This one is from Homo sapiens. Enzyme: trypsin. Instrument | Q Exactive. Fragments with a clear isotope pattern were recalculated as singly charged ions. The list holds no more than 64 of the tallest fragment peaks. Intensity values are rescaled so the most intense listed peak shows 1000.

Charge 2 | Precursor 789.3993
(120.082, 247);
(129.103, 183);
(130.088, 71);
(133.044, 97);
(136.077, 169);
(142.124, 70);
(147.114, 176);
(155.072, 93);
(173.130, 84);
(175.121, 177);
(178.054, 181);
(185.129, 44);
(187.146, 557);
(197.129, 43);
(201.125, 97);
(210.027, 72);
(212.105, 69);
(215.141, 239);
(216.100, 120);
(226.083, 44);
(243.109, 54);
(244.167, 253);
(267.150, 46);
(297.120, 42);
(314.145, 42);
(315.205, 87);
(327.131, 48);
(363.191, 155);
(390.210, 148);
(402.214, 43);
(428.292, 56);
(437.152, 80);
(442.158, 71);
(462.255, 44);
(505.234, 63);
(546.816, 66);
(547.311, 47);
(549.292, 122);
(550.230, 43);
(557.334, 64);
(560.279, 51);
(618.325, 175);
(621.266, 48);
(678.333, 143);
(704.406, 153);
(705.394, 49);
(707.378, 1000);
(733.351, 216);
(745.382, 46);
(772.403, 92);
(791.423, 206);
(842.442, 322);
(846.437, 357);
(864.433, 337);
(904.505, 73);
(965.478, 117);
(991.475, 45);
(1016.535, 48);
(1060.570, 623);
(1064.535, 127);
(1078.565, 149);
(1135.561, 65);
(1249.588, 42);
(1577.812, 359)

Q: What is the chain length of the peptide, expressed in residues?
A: 14 residues in total.

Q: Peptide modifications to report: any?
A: Yes, the following: carbamidomethylation on C6.

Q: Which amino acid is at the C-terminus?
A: K, lysine.

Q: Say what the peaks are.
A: 129.103 y1-H2O, 130.088 y1-NH3, 133.044 immonium C(cam), 147.114 y1, 173.130 a2, 201.125 b2, 363.191 y3, 462.255 y4, 549.292 y5, 678.333 y6, 791.423 y7, 904.505 y8, 1064.535 y9, 1135.561 y10

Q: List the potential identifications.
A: LSQNAC[Carbamidomethyl]ILESVSEK
Certainty: confident

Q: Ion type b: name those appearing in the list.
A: b2.

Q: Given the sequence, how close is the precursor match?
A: Referenced to the computed m/z of 789.3956, the error is +4.7 ppm.

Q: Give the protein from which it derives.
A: STE20-like serine/threonine-protein kinase (SLK, Q9H2G2), residues 353 to 366.